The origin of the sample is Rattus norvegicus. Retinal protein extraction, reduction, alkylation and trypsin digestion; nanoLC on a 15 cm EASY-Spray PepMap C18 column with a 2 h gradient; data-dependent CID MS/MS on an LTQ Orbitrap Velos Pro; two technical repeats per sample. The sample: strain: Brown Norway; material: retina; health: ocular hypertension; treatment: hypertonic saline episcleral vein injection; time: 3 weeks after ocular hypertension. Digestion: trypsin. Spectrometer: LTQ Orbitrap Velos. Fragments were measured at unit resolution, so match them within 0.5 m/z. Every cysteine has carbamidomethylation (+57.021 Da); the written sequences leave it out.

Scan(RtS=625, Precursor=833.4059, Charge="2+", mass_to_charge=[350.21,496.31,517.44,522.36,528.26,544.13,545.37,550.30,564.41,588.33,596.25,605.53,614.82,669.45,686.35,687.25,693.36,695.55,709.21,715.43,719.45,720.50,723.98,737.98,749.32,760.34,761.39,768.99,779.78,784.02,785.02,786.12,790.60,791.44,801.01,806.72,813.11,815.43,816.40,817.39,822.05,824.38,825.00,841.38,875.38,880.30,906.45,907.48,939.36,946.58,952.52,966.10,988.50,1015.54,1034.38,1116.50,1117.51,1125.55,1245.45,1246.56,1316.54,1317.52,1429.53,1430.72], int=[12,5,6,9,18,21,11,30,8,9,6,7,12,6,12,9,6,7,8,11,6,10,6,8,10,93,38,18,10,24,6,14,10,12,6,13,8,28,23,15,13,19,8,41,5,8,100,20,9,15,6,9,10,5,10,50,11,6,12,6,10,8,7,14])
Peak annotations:
760.34: y6
875.38: y7
1116.50: y10
1245.45: y11
1316.54: y12
1429.53: y13
715.43: y13++
784.02: y14++
350.21: b3
550.30: b5
791.44: b8
906.45: b9
522.36: a5
824.38: prec-H2O++
761.39: y6 iso1
907.48: b9 iso1
1117.51: y10 iso1
1246.56: y11 iso1
1317.52: y12 iso1
Putative peptide: VHLAEPSGDPARECK (0.99)
Theoretical neutral mass: 1664.7941 Da | Precursor error: +1.9 ppm | Bonds covered: 7 of 14 | Order taken from the database: P6-G8, P10-K15